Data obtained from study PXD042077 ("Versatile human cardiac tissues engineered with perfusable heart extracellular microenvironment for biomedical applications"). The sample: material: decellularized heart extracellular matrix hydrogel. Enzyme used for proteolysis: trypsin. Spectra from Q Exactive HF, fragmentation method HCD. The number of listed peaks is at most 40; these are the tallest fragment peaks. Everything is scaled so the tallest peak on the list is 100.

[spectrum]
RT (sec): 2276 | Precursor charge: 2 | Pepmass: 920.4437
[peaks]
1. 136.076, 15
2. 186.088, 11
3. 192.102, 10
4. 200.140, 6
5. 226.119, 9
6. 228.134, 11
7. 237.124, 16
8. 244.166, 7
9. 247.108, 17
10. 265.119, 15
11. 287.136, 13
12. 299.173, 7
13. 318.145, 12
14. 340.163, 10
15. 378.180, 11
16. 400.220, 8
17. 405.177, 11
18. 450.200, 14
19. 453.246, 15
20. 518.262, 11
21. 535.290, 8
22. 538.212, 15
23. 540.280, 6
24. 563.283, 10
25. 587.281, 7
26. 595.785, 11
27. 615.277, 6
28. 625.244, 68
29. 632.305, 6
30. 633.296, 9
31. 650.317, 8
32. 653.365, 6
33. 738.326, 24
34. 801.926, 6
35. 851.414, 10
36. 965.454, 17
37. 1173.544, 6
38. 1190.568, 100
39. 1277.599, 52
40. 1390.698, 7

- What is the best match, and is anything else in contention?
  1. YTANLSPQNLISC[Carbamidomethyl]C[Carbamidomethyl]AK 99%

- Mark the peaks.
  136.076 is immonium Y | 186.088 is int AN | 200.140 is y2-18 | 226.119 is int PQ | 228.134 is int NL | 237.124 is a2 | 247.108 is b2-18 | 265.119 is b2 | 287.136 is int TAN | 299.173 is int ANL | 318.145 is b3-18 | 340.163 is int PQN | 378.180 is y3 | 400.220 is int TANL | 450.200 is b4 | 453.246 is int PQNL | 535.290 is a5 | 538.212 is y4 | 563.283 is b5 | 587.281 is y10-17^2+ | 595.785 is y10^2+ | 625.244 is y5 | 632.305 is b6-18 | 633.296 is b6-17 | 650.317 is b6 | 653.365 is int PQNLIS | 738.326 is y6 | 851.414 is y7 | 965.454 is y8 | 1173.544 is y10-17 | 1190.568 is y10 | 1277.599 is y11 | 1390.698 is y12

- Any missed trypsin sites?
  No, none.

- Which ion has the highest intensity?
  Ion y10 is the peak at m/z 1190.568: the last 10 residues (PQNLISCCAK), charge 1+.

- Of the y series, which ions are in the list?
  y3, y4, y5, y6, y7, y8, y10, y11 and y12.